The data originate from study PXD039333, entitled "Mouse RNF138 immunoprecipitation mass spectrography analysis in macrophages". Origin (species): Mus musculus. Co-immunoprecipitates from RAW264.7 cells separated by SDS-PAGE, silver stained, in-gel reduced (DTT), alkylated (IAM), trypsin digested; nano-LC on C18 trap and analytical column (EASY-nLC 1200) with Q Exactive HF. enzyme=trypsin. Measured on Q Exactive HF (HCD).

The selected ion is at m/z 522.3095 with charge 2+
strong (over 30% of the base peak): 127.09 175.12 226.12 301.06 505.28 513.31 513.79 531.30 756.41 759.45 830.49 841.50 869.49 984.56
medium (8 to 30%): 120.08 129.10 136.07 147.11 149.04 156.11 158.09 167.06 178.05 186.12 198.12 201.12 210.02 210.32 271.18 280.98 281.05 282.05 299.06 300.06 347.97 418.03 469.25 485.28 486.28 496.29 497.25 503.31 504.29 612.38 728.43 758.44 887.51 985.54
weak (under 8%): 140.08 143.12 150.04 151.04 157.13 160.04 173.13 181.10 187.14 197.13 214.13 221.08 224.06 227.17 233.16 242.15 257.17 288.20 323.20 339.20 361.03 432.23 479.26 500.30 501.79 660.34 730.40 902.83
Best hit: [Carbamidomethyl]-RAFVPQLR
Reliability: highly likely, 90%
Modifications: carbamidomethylation on the N-terminus; Calculated mass: 1042.6036 Da; Error: +0.8 ppm; Cleavages seen: 6 of 7; Protein match: SWI/SNF-related matrix-associated actin-dependent regulator of chromatin subfamily A member 4 (Smarca4, Q3TKT4); Location: 842-849; Protein's organism: Mus musculus
Peak assignments: 175.12 = y(1); 531.30 = b(4); 513.31 = y(4); 513.79 = p-NH3++; 759.45 = y(6); 830.49 = y(7); 756.41 = b(6); 841.50 = a(7); 226.12 = internal PQ; 869.49 = b(7); 496.29 = y(4)-NH3; 271.18 = y(2)-NH3; 198.12 = internal PQ-CO; 503.31 = a(4); 158.09 = y(1)-NH3; 612.38 = y(5); 120.08 = imm. F; 288.20 = y(2); 257.17 = a(2); 432.23 = b(3); 214.13 = b(1); 339.20 = internal PQL; 197.13 = internal VP; 242.15 = internal QL